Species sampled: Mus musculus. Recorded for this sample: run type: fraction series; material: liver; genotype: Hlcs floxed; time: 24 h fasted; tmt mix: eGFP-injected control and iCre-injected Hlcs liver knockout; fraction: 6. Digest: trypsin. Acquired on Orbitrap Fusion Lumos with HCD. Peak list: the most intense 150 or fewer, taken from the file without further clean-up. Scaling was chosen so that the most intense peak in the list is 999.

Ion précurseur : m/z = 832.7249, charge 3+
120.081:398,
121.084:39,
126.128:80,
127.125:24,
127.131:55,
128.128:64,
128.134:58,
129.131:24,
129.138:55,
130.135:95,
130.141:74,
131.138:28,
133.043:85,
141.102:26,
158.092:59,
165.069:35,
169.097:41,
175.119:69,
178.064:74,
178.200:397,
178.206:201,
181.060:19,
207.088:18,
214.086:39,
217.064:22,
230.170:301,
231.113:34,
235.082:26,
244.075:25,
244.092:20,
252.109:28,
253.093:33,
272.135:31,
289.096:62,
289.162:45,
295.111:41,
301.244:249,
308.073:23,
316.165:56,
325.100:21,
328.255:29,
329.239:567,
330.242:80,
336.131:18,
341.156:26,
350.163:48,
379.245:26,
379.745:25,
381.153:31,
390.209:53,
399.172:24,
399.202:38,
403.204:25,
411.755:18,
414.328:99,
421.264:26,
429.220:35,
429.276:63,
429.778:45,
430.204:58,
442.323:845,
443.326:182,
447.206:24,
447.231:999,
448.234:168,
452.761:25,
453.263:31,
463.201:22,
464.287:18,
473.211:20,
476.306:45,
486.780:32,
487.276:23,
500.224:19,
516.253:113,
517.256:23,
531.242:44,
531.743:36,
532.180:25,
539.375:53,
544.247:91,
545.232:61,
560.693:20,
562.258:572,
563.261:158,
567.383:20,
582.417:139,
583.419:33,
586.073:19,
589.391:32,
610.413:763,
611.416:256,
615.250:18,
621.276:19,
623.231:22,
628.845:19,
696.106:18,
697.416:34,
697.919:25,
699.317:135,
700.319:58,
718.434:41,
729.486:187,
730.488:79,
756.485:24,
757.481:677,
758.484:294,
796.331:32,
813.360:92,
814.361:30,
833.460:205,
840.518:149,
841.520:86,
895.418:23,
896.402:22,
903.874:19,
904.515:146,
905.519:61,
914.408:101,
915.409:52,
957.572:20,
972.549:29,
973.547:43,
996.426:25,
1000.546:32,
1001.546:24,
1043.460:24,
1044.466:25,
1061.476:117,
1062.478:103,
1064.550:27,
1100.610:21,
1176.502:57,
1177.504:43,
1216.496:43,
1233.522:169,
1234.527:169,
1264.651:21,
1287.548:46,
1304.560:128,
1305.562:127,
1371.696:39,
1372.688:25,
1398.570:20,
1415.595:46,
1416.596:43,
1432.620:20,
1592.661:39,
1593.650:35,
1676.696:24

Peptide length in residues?
Its length is 21 residues.

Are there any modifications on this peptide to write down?
Yes - a TMT 6/10/11-plex tag on the N-terminus, oxidation on M6, carbamidomethylation on C7 and deamidation on N16.

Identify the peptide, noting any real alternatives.
[TMT6plex]-VIPAFM[Oxidation]C[Carbamidomethyl]QAGDFTNHN[Deamidated]GTGGR
Confidence: 0.99

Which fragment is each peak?
y1+ = 175.119; y3+ = 289.162; y4+ = 390.209; y5+ = 447.231; y6+ = 562.258; y7+ = 699.317; y7++ = 350.163; y8+ = 813.360; y9+ = 914.408; y10+ = 1061.476; y10++ = 531.242; y11+ = 1176.502; y12+ = 1233.522; y13+ = 1304.560; y14+ = 1432.620; y15+ = 1592.661; b1+ = 329.239; b2+ = 442.323; b3+ = 539.375; b4+ = 610.413; b5+ = 757.481; b6+ = 904.515; b7+ = 1064.550; y1-NH3+ = 158.092; y3-NH3+ = 272.135; y5-H2O+ = 429.220; y5-NH3+ = 430.204; y6-H2O+ = 544.247; y6-NH3+ = 545.232; y7-H2O++ = 341.156; y8-NH3+ = 796.331; y9-H2O+ = 896.402; y10-H2O+ = 1043.460; y12-NH3+ = 1216.496; y14-NH3+ = 1415.595; b6-CH4SO+ = 840.518; b7-CH4SO+ = 1000.546; b11-CH4SO+ = 1371.696; a1+ = 301.244; a2+ = 414.328; a4+ = 582.417; a5+ = 729.486; internal PA-CO = 141.102; internal PA = 169.097; internal AGD = 244.092; internal NH = 252.109; internal HN[Deamidated] = 253.093; internal C[Carbamidomethyl]Q = 289.096; internal FM[Oxidation] = 295.111; internal M[Oxidation]C[Carbamidomethyl] = 308.073; internal PAF = 316.165; internal PAFM[Oxidation] = 463.201; internal FTNH = 500.224; internal PAFM[Oxidation]C[Carbamidomethyl] = 623.231; imm F = 120.081; imm C(cam) = 133.043; cleaved tag = 230.170; tag reporter = 126.128; tag reporter = 127.125; tag reporter = 127.131; tag reporter = 128.128; tag reporter = 128.134; tag reporter = 129.131; tag reporter = 129.138; tag reporter = 130.135; tag reporter = 130.141; tag reporter = 131.138; imm F isotope = 121.084; b1+ isotope = 330.242; b2+ isotope = 443.326; y5+ isotope = 448.234; y10++ isotope = 531.743; y6+ isotope = 563.261; a4+ isotope = 583.419; b4+ isotope = 611.416; y7+ isotope = 700.319; a5+ isotope = 730.488; b5+ isotope = 758.484; y8+ isotope = 814.361; b6-CH4SO+ isotope = 841.520; b6+ isotope = 905.519; y9+ isotope = 915.409; b7-CH4SO+ isotope = 1001.546; y10-H2O+ isotope = 1044.466; y10+ isotope = 1062.478; y11+ isotope = 1177.504; y12+ isotope = 1234.527; y13+ isotope = 1305.562; b11-CH4SO+ isotope = 1372.688; y14-NH3+ isotope = 1416.596